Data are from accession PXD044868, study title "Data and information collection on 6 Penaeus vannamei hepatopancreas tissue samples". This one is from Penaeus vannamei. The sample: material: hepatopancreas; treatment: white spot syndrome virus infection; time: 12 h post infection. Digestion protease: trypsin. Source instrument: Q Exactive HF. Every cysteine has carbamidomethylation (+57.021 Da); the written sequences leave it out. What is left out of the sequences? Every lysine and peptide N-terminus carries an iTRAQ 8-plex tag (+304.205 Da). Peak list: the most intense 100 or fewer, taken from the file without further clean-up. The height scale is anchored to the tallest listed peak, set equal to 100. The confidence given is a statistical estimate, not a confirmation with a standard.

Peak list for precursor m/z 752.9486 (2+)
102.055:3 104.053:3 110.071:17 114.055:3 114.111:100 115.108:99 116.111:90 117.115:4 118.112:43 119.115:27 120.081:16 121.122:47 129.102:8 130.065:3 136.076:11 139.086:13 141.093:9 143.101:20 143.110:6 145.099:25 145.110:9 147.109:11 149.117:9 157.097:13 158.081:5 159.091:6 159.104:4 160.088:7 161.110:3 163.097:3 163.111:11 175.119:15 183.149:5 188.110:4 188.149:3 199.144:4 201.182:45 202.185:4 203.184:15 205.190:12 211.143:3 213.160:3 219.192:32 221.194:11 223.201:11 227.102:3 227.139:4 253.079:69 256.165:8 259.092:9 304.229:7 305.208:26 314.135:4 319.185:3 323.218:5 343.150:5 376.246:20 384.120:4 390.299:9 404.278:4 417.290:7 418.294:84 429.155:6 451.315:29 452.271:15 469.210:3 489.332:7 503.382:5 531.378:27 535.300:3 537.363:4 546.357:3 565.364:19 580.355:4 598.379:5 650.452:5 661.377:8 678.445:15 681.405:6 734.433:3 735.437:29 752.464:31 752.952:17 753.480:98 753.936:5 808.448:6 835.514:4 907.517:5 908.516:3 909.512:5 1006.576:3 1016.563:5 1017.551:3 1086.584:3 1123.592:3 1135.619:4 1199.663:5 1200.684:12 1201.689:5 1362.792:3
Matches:
#1 ALGDFVFK, probability 0.90
Mods: only the fixed ones
Elemental formula: C58[13C]14H113N15[15N]2O17
Theoretical neutral mass: 1503.8911 Da
Precursor error: -5.6 ppm
Share of listed intensity explained: 37%
Taxon: Penaeus vannamei
Measured neutral mass: 1503.883 Da
Peak assignments:
* 451.315 = y_1
* 598.379 = y_2
* 1016.563 = y_6
* 376.246 = b_1
* 489.332 = b_2
* 546.357 = b_3
* 661.377 = b_4
* 808.448 = b_5
* 907.517 = b_6
* 752.952 = prec++
* 305.208 = whole tag
* 114.111 = reporter ion
* 115.108 = reporter ion
* 116.111 = reporter ion
* 117.115 = reporter ion
* 118.112 = reporter ion
* 119.115 = reporter ion
* 121.122 = reporter ion
* 908.516 = b_6 13C